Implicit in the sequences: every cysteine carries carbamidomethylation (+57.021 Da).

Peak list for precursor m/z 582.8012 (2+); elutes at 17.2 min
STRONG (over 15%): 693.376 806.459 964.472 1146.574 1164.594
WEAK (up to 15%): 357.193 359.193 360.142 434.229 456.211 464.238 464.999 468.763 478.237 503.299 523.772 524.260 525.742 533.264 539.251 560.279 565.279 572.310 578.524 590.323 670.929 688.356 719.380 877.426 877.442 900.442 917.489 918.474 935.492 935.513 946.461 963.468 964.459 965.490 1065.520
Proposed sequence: VTSGTQ[Deamidated]SPMKK
Reliability: near certain
Calculated monoisotopic mass: 1163.5856 Da
Precursor mass error: +1.9 ppm
Intensity explained: 48%
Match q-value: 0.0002
From protein: Aminomethyltransferase (gcvT, A0A3M7LE30)
Residues: 310-320
Stretches of unproven order: G4-S7, P8-K11
Fragment matches: y4 503.299; y8 877.442; y9 964.472; y10 1065.520; y10(2+) 533.264; y9-H2O 946.461; y10-H2O(2+) 524.260; precursor 1164.594; internal PMK 357.193

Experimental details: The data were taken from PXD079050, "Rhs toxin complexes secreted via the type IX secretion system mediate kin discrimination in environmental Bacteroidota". Sample source (organism): Chryseobacterium nematophagum. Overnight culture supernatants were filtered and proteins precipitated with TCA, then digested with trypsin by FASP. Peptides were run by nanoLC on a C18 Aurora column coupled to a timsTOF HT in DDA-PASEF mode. Sample conditions: material: culture supernatant (secreted proteins); genotype: wild type; time: overnight culture; extract: TCA precipitation. The peptides result from digestion with trypsin. Acquisition was done on timsTOF HT.